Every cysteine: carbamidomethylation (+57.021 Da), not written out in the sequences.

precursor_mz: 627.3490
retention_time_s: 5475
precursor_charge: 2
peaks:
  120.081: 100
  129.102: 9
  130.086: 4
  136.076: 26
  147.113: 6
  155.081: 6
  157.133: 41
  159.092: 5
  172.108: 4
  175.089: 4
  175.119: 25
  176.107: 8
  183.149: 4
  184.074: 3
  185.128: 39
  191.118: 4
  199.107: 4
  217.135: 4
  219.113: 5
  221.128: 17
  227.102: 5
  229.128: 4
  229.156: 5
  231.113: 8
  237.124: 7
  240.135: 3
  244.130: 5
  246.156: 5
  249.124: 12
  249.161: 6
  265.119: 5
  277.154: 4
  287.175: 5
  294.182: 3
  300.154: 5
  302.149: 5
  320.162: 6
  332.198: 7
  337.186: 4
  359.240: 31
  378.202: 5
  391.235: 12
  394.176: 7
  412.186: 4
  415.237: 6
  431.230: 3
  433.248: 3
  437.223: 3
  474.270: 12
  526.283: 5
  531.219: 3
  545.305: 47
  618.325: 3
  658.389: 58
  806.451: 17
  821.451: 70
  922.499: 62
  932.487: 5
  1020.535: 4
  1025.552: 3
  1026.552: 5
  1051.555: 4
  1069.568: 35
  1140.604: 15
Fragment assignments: y1 = 175.119; y2 = 246.156; y3 = 359.240; y4 = 474.270; y5 = 545.305; y6 = 658.389; y7 = 821.451; y8 = 922.499; y9 = 1069.568; y10 = 1140.604; b2 = 185.128; b3 = 332.198; b4 = 433.248; y2-NH3 = 229.128; y9-H2O = 1051.555; y9-H2O 2+ = 526.283; b4-H2O = 415.237; a2 = 157.133; internal AF-CO = 191.118; internal AF = 219.113; internal FT-CO = 221.128; internal FT-H2O = 231.113; internal TY-CO = 237.124; internal FT = 249.124; internal YL-CO = 249.161; internal TY = 265.119; internal YL = 277.154; internal LAD = 300.154; internal AFT-H2O = 302.149; internal AFT = 320.162; internal TYL = 378.202; internal FTY-H2O = 394.176; internal FTY = 412.186; imm F = 120.081; imm Y = 136.076
Likeliest peptide: LAFTYLADIAR
Confidence: 99%
Theoretical neutral mass: 1252.6816 Da
Explained intensity: 82%
Bonds covered: 10 of 10
Measured neutral mass: 1252.683 Da
Stretches of unproven order: none

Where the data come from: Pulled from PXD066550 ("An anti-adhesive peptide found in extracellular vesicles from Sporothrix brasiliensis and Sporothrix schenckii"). Species sampled: Sporothrix sp. Digest: trypsin. Instrument: Orbitrap Exploris 480, HCD.